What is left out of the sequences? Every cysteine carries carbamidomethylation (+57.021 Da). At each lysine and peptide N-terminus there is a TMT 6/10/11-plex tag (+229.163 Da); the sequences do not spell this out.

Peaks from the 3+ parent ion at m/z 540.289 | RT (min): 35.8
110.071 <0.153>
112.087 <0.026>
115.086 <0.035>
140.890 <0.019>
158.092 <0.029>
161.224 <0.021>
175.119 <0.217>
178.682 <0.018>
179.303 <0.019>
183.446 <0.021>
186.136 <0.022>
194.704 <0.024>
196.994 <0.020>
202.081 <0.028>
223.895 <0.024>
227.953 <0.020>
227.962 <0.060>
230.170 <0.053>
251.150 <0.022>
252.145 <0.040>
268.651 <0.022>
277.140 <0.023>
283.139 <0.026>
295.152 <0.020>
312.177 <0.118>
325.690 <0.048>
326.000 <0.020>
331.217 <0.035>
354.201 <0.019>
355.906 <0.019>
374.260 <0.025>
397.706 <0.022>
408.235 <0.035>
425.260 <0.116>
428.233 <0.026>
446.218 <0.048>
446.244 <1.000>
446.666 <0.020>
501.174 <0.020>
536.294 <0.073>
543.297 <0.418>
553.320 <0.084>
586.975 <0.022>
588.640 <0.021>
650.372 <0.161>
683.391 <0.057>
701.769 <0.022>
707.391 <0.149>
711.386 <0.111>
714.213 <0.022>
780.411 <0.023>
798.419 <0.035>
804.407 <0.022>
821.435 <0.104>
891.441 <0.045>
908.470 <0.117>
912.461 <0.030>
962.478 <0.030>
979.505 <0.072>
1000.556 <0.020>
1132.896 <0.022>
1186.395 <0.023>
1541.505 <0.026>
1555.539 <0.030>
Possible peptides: {"TDPPASNGPQLHR": "99%"}
Molecular formula: C66[13C]4H112N21[15N]O22
Monoisotopic mass: 1617.8426 Da
Stretches of unproven order: none
Fragment annotation:
110.071 <0.153> immonium H
112.087 <0.026> immonium R-NH3
115.086 <0.035> unassigned
140.890 <0.019> unassigned
158.092 <0.029> y1-NH3
161.224 <0.021> unassigned
175.119 <0.217> y1
178.682 <0.018> unassigned
179.303 <0.019> unassigned
183.446 <0.021> unassigned
186.136 <0.022> unassigned
194.704 <0.024> unassigned
196.994 <0.020> unassigned
202.081 <0.028> int. SN
223.895 <0.024> unassigned
227.953 <0.020> unassigned
227.962 <0.060> unassigned
230.170 <0.053> whole tag
251.150 <0.022> int. LH
252.145 <0.040> unassigned
268.651 <0.022> y4-NH3^2
277.140 <0.023> unassigned
283.139 <0.026> int. GPQ
295.152 <0.020> y2-NH3
312.177 <0.118> y2
325.690 <0.048> y5^2
326.000 <0.020> unassigned
331.217 <0.035> b1
354.201 <0.019> y6^2
355.906 <0.019> unassigned
374.260 <0.025> unassigned
397.706 <0.022> unassigned
408.235 <0.035> y3-NH3
425.260 <0.116> y3
428.233 <0.026> b2-H2O
446.218 <0.048> unassigned
446.244 <1.000> b2
446.666 <0.020> unassigned
501.174 <0.020> unassigned
536.294 <0.073> y4-NH3
543.297 <0.418> b3
553.320 <0.084> y4
586.975 <0.022> unassigned
588.640 <0.021> unassigned
650.372 <0.161> y5
683.391 <0.057> a5
701.769 <0.022> unassigned
707.391 <0.149> y6
711.386 <0.111> b5
714.213 <0.022> unassigned
780.411 <0.023> b6-H2O
798.419 <0.035> b6
804.407 <0.022> y7-NH3
821.435 <0.104> y7
891.441 <0.045> y8-NH3
908.470 <0.117> y8
912.461 <0.030> b7
962.478 <0.030> y9-NH3
979.505 <0.072> y9
1000.556 <0.020> unassigned
1132.896 <0.022> unassigned
1186.395 <0.023> unassigned
1541.505 <0.026> unassigned
1555.539 <0.030> unassigned

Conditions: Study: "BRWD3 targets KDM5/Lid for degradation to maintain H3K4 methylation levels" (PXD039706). The sample analysed here came from Drosophila melanogaster. The sample: material: embryos; time: 18-24 h after egg laying; extract: anti-HA immunoprecipitation; mixed conditions: BRWD3-HA IP and Oregon-R control IP, 3 replicates each. The proteins were cleaved with trypsin. Mass spectrometer Orbitrap Fusion, fragmentation HCD.